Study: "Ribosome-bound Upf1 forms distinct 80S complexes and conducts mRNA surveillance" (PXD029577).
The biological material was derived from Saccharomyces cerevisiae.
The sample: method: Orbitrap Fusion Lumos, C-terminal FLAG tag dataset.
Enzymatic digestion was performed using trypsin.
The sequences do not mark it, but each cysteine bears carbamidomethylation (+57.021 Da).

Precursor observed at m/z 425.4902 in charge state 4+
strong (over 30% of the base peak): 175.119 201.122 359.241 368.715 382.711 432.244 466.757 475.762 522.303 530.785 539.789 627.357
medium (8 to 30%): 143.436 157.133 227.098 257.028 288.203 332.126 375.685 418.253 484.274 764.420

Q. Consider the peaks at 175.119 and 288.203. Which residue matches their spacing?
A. Gap 113.084: leucine or isoleucine (L/I), residue mass 113.084.

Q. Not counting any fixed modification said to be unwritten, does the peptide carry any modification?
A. No, none.

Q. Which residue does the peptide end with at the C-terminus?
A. R = arginine.

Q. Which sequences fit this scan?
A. VRVTGGGHVSQVYAIR (confidence 99%)

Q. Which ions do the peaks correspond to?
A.
mz,ion
175.119,y1+
201.122,int(VT)
288.203,y2+
359.241,y3+
382.711,b8++
432.244,b9++
466.757,b10-H2O++
475.762,b10++
522.303,y4+
530.785,b11-H2O++
539.789,b11++
627.357,b7+
764.420,b8+

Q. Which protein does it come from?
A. Small ribosomal subunit protein uS9A (RPS16A, P0CX51), residues 67 to 82.

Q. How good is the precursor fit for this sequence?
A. Referenced to the computed m/z of 425.4904, the error is -0.5 ppm.

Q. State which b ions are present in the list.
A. b7, b8, b9, b10 and b11.

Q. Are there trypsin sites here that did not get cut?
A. 1 missed, following R2.